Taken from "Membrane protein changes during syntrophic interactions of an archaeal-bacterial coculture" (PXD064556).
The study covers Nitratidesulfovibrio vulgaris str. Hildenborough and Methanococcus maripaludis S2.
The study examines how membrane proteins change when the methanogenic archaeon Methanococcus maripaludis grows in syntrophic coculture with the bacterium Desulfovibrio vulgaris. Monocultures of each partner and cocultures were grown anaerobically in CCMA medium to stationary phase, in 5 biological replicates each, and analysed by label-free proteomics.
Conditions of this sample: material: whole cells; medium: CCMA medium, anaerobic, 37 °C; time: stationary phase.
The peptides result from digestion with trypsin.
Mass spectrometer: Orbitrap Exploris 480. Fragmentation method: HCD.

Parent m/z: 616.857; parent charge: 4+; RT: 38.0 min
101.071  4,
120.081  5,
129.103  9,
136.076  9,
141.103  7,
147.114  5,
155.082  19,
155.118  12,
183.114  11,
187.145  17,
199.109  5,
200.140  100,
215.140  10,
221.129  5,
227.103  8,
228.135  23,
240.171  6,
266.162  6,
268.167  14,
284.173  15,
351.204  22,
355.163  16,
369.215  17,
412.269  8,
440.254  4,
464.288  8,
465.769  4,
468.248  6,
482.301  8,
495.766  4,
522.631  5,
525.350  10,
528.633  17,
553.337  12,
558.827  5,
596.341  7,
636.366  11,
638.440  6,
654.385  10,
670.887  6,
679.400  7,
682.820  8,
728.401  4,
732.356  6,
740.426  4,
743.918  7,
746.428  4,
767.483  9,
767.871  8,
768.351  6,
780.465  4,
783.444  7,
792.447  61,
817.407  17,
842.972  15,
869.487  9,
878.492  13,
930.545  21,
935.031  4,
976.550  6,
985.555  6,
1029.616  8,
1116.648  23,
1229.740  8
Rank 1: NIPGITIATPEQLSVYEILKHK
Posterior probability: 0.99
Calculated mass: 2463.3737 Da | Matched intensity: 77% | Protein match: Large ribosomal subunit protein uL4 (rplD, Q72CH9) | Taxon: Nitratidesulfovibrio vulgaris | Order not fixed by the main ion series: N1-I2, P3-I5
Peaks accounted for: y1 147.114; y2 284.173; y3 412.269; y4 525.350; y5 638.440; y6 767.483; y7 930.545; y8 1029.616; y9 1116.648; y9²⁺ 558.827; y10 1229.740; y11²⁺ 679.400; y12²⁺ 743.918; y13²⁺ 792.447; y13³⁺ 528.633; y14²⁺ 842.972; y15²⁺ 878.492; y16²⁺ 935.031; y17²⁺ 985.555; y20³⁺ 746.428; b2 228.135; b6 596.341; b8 780.465; y1-H2O 129.103; y2-H2O 266.162; y11-NH3²⁺ 670.887; y13-H2O²⁺ 783.444; y15-H2O²⁺ 869.487; y17-H2O²⁺ 976.550; a2 200.140; internal-PG 155.082; internal-IT-CO 187.145; internal-TP 199.109; internal-IT 215.140; internal-PE 227.103; internal-IPG 268.167; internal-PEQ 355.163; internal-PGIT 369.215; internal-PEQL 468.248; internal-PGITI 482.301; internal-PGITIA 553.337; imm(Q) 101.071; imm(Y) 136.076